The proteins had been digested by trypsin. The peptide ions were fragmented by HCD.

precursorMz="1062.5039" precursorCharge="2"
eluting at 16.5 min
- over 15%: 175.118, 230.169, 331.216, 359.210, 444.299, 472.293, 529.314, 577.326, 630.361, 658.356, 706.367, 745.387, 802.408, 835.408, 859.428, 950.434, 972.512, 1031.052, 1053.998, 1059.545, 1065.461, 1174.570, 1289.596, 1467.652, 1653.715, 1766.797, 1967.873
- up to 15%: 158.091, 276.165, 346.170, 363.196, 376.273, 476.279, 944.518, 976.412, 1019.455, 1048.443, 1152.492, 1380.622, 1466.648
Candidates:
#1 (tmt)-ELGESGGLSDDEETISTR | very high, 99%
Mods: a TMT 6/10/11-plex tag on the N-terminus | Formula: C83[13C]4H143N22[15N]O38 | Precursor error: -6.4 ppm | Backbone bonds with an ion: 17 of 17 | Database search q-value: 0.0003 | Precursor neutral mass: 2122.993 Da
Interpreted peaks: y8 = 950.434, b1 = 359.210, tag ion = 230.169, y7 = 835.408, y1 = 175.118, b4 = 658.356, a1 = 331.216, b7 = 859.428, b2 = 472.293, y5 = 577.326, precursor-NH3++ = 1053.998, b8 = 972.512, b3 = 529.314, b10 = 1174.570, a4 = 630.361, y9 = 1065.461, b5 = 745.387, y6 = 706.367, y14 isotope = 1467.652, a2 = 444.299, b6 = 802.408, b9 = 1059.545, b11 = 1289.596, a8 = 944.518, y1-NH3 = 158.091, y3 = 363.196, y14 = 1466.648, y4 = 476.279, y9-NH3 = 1048.443, y10 = 1152.492, y2 = 276.165, y3-NH3 = 346.170